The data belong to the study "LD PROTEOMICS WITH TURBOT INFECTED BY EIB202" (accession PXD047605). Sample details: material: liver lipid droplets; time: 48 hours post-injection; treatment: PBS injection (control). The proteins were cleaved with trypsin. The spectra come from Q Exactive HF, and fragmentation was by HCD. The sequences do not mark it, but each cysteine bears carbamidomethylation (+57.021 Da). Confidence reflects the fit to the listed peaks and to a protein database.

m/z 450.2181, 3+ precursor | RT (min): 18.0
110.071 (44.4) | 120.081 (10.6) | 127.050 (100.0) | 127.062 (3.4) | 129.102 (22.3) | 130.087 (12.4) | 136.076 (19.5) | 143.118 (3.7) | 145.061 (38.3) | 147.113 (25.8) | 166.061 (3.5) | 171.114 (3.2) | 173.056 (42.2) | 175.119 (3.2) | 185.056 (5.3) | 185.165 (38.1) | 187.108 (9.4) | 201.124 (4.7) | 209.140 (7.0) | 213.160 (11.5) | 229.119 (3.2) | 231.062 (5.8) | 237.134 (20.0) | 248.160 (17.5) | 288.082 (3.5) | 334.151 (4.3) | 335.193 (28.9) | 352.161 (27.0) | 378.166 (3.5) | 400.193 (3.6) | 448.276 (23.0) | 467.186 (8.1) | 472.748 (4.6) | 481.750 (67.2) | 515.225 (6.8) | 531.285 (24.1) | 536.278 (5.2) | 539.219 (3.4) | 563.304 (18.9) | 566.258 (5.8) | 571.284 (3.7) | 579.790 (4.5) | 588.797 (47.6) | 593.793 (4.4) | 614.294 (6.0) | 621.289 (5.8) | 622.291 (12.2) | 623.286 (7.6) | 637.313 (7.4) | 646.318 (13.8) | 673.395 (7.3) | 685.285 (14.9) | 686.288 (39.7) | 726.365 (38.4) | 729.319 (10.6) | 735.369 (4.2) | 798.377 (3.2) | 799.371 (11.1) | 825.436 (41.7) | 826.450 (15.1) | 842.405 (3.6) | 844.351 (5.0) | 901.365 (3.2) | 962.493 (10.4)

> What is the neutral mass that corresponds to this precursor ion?
From (m/z − 1.00728) × 3 we get 1347.632 Da.

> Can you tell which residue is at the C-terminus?
K, lysine.

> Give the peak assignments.
147.113  y1 +K
248.160  y2 +T
335.193  y3 +S
448.276  y4 +L
563.304  y5 +D
726.365  y6 +Y
825.436  y7 +V
962.493  y8 +H
481.750  y8++
531.285  y9++ +V
588.797  y10++ +D
646.318  y11++ +D
173.056  b2 +GD
288.082  b3 +D
901.365  b8
129.102  y1-H2O
130.087  y1-NH3
472.748  y8-H2O++
579.790  y10-H2O++
637.313  y11-H2O++
145.061  a2
201.124  int. LS
209.140  int. VH-CO
229.119  int. DL
231.062  int. DD
237.134  int. VH
352.161  int. DVH
378.166  int. VYD
467.186  int. DDVH
515.225  int. HVYD
110.071  imm. H
136.076  imm. Y

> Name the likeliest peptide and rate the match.
1. GDDVHVYDLSTK, probability 99%

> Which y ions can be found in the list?
y1, y2, y3, y4, y5, y6, y7, y8, y9, y10 and y11.

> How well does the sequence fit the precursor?
By calculation the m/z is 450.2175, which means an error of +1.3 ppm.